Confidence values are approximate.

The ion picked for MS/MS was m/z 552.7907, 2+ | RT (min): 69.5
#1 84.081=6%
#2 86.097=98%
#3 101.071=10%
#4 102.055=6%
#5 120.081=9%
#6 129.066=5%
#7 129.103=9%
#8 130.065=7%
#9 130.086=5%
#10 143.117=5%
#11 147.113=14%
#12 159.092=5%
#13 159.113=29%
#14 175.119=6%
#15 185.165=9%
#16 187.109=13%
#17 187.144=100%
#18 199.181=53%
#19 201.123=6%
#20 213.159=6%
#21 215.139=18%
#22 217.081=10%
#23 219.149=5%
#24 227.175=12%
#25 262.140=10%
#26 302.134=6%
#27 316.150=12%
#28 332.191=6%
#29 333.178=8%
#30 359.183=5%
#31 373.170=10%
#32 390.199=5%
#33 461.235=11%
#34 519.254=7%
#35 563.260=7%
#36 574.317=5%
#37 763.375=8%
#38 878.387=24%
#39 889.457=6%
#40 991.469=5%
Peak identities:
175.119	y1+
563.260	y5+
763.375	y7+
227.175	b2+
199.181	a2+
316.150	int DTV
86.097	L/I immonium
102.055	E immonium
Peptide: IIDTVEMAGR (90%)
Modifications: none
Error: +2.1 ppm
Explained intensity: 35%
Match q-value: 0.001
Protein: glucuronosyltransferase (ugt-45, Q965X5)
Protein positions: 458-467
Taxon: Caenorhabditis elegans
Observed mass: 1103.567 Da

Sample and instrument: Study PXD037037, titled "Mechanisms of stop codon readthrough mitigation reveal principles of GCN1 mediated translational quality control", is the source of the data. Species in the dataset: Caenorhabditis elegans and Homo sapiens. Protein digestion was performed with trypsin. Run on Q Exactive HF, fragmented with HCD.